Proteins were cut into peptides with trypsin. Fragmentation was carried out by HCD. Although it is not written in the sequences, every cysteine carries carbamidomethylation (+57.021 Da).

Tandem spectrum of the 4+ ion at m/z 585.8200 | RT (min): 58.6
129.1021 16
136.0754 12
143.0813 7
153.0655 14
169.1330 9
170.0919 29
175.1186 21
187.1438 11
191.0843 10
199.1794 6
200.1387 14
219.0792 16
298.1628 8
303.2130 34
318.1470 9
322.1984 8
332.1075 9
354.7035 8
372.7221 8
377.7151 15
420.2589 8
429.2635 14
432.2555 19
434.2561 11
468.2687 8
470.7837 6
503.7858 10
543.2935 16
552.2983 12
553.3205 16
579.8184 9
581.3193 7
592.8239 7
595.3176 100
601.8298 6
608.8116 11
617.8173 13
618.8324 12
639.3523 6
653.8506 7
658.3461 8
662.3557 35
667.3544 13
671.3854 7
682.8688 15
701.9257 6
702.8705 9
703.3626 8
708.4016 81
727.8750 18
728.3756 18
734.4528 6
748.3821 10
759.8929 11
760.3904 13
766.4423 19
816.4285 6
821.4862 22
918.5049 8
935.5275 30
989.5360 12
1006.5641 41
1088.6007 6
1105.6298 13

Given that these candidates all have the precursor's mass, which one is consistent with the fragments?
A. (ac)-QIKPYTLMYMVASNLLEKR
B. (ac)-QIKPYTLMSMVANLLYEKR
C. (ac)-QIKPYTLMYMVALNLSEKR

Best fit: B
In terms of matched b and y ions, the counts are 5 for A, 18 for B and 5 for C.

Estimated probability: 90%
Ions assigned: Y immonium = 136.0754, a1 = 143.0813, y1 = 175.1186, internal MS-CO = 191.0843, internal MS = 219.0792, y4 2+ = 298.1628, y2 = 303.2130, internal SMV = 318.1470, y5 2+ = 354.7035, y3 = 432.2555, y7 2+ = 468.2687, y8 2+ = 503.7858, y18 4+ = 543.2935, y9 2+ = 553.3205, y4 = 595.3176, y11 2+ = 662.3557, b12 2+ = 703.3626, y5 = 708.4016, y12 2+ = 727.8750, y12 2+ isotope = 728.3756, b13 2+ = 760.3904, y6 = 821.4862, y7-NH3 = 918.5049, y7 = 935.5275, y8-NH3 = 989.5360, y8 = 1006.5641, y9-NH3 = 1088.6007, y9 = 1105.6298